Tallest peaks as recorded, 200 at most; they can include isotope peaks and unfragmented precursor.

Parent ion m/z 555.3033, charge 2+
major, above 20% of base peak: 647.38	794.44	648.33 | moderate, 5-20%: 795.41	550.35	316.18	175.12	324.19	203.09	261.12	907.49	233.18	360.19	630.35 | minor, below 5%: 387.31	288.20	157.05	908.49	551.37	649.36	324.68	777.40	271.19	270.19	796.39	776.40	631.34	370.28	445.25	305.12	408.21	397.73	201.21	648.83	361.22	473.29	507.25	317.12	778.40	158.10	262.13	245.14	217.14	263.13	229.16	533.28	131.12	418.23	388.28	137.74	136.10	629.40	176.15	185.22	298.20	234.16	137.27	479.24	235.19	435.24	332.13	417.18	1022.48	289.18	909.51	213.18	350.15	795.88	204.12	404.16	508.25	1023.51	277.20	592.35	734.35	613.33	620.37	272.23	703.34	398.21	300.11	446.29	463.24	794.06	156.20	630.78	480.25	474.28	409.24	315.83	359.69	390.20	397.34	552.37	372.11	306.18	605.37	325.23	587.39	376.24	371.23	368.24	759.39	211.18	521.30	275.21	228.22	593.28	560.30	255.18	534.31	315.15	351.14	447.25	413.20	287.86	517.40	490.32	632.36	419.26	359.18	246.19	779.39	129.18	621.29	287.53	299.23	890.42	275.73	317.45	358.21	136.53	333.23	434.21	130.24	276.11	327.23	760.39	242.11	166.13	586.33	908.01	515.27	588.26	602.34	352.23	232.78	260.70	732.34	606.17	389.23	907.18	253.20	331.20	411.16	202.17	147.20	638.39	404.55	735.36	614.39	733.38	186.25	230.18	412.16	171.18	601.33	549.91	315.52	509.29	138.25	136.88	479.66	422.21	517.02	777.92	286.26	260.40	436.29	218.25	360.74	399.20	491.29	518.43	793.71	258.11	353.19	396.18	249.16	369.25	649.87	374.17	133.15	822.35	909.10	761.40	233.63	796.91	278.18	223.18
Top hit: SDIFPYVIR
P(correct): 99%
Chemical formula: C53H80N12O14
Mass error: +0.3 ppm
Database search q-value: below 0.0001
Protein match: Polyribonucleotide nucleotidyltransferase (pnp, Q115K2)
Species: Trichodesmium erythraeum
Precursor neutral mass: 1108.592 Da
Peak assignments:
- y1-H2O, 157.05
- y1 or a2, 175.12
- b2, 203.09
- y2-H2O, 270.19
- y2-NH3, 271.19
- b3, 316.18
- y5(2+), 324.19
- y3, 387.31
- y3 isotope, 388.28
- y4, 550.35
- y4 isotope, 551.37
- y5-NH3, 630.35
- y5, 647.38
- y5 isotope, 648.33
- y6-NH3, 777.40
- y6, 794.44
- y6 isotope, 795.41

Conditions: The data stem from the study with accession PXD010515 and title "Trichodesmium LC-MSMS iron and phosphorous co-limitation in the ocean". Sample source (organism): Trichodesmium erythraeum IMS101. Sample details: strain: IMS101. Peptides were produced with trypsin as the protease. Data were collected on Orbitrap Fusion. Fragment tolerance: 0.5 m/z.